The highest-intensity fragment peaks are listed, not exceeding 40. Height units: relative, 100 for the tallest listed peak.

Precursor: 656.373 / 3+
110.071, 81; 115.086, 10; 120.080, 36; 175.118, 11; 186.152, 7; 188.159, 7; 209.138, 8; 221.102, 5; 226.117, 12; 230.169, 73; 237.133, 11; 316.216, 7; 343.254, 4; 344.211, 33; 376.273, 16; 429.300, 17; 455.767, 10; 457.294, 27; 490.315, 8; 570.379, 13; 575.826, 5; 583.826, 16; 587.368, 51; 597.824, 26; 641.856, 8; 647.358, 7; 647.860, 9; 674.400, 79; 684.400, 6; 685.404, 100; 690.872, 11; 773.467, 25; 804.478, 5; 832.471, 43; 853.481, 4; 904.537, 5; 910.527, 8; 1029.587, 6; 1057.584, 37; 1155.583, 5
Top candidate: (+229.16)-NILDFPQHVSPNK(+229.16)
Confidence in the match: 99%
Other candidates: none
PTMs: a TMT 6/10/11-plex tag on the N-terminus and a TMT 6/10/11-plex tag on K13; Bonds covered: 11 of 12; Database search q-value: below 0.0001; From protein: Thimet oligopeptidase (Thop1, P24155); Location: 80-92; Species: Rattus norvegicus; Precursor neutral mass: 1966.097 Da; Order not shown by the fragments: P6-Q7
Peak annotations: [(110.071, "imm H"), (120.080, "imm F"), (209.138, "internal HV-CO"), (226.117, "internal PQ"), (230.169, "cleaved tag"), (237.133, "internal HV"), (316.216, "a1"), (344.211, "b1"), (376.273, "y1"), (429.300, "a2"), (455.767, "y6 2+"), (457.294, "b2"), (490.315, "y2"), (570.379, "b3"), (587.368, "y3"), (597.824, "b8 2+"), (641.856, "y9 2+"), (647.358, "b9 2+"), (647.860, "b9 2+ isotope"), (674.400, "y4"), (685.404, "b4"), (690.872, "b10 2+"), (773.467, "y5"), (804.478, "a5"), (832.471, "b5"), (910.527, "y6"), (1029.587, "a7"), (1057.584, "b7")]

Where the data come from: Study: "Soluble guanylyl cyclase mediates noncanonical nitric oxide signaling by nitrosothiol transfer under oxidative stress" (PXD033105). Organisms in this study: Mus musculus and Rattus norvegicus. The proteins were cleaved with trypsin. The data come from Q Exactive HF.